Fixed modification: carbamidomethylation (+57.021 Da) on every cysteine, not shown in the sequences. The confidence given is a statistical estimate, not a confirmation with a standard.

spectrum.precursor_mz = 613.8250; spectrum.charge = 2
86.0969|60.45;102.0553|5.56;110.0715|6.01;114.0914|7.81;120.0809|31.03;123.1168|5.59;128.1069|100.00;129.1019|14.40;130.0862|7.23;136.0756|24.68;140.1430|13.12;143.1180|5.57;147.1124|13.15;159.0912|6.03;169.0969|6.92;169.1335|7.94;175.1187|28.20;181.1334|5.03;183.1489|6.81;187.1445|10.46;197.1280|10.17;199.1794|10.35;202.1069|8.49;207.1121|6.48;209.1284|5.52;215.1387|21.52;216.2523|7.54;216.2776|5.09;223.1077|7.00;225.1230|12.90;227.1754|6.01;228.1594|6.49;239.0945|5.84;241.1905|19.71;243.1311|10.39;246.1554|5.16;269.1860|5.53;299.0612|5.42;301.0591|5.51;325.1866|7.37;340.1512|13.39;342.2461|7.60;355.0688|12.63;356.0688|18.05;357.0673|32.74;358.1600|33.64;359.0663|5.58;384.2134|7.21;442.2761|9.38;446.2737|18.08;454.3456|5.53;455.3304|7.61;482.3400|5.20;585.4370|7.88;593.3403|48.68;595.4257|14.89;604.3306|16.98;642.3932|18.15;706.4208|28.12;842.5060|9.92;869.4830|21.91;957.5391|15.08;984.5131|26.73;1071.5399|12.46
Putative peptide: (+42.01)-LSDYLFTVAR
Confidence: strong
Elemental formula: C57H87N13O17; Calculated mass: 1225.6343 Da; Intensity explained: 53%; Bond coverage: 8 of 9; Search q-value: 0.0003; Source protein: Corrinoid adenosyltransferase MMAB (Mmab, Q9D273); Residues: 210-219; Taxon: Mus musculus; Observed mass: 1225.635 Da; Residues the ladder does not order: T7-V8
Marked peaks:
m/z 86.0969: L/I immonium
m/z 120.0809: F immonium
m/z 128.1069: a1
m/z 136.0756: Y immonium
m/z 175.1187: y1
m/z 215.1387: a2
m/z 225.1230: b2-H2O
m/z 243.1311: b2
m/z 246.1554: y2
m/z 340.1512: b3-H2O
m/z 358.1600: b3
m/z 446.2737: y4
m/z 593.3403: y5
m/z 706.4208: y6
m/z 869.4830: y7
m/z 984.5131: y8
m/z 1071.5399: y9

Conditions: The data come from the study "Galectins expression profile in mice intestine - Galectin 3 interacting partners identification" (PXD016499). Taxonomy: Mus musculus. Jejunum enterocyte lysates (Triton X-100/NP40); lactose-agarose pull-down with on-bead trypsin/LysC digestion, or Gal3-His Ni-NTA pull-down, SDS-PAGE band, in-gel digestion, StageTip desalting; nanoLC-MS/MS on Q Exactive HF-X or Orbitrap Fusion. Sample conditions: strain: C57BL/6; material: jejunum enterocytes. The proteins were cleaved with trypsin. Fragmented using HCD.